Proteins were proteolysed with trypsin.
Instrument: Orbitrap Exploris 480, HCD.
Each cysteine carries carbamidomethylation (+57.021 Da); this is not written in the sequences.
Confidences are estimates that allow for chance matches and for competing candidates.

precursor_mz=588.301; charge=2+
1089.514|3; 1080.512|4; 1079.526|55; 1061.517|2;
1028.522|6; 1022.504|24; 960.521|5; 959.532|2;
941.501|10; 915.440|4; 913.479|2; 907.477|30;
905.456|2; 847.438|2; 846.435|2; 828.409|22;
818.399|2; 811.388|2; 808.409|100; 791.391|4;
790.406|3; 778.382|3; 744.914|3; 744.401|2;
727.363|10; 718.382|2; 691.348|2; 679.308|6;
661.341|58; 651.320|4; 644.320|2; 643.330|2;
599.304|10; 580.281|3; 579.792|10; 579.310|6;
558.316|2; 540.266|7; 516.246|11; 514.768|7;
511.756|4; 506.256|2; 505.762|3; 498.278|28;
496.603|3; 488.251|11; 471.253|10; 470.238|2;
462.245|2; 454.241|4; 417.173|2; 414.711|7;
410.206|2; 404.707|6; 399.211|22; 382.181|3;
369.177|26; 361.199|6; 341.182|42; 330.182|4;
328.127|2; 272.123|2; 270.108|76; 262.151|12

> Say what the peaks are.
361.20  y2 +WR
599.30  y4 +TH
727.36  y5 +Q
828.41  y6 +T
414.71  y6^2
941.50  y7 +L
471.25  y7^2
1028.52  y8 +S
514.77  y8^2
811.39  y6-NH3
462.25  y7-H2O^2
505.76  y8-H2O^2
506.26  y8-NH3^2
330.18  b3-H2O
579.79  precursor-NH3^2

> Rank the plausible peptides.
FSLTQTHWR
Conf.: confident
Other possibilities: none

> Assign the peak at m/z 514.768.
Identity of m/z 514.768: y8^2 - the last 8 residues (SLTQTHWR), charge 2+.

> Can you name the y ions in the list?
y2, y4, y5, y6, y7 and y8.

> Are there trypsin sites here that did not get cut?
No missed cleavages.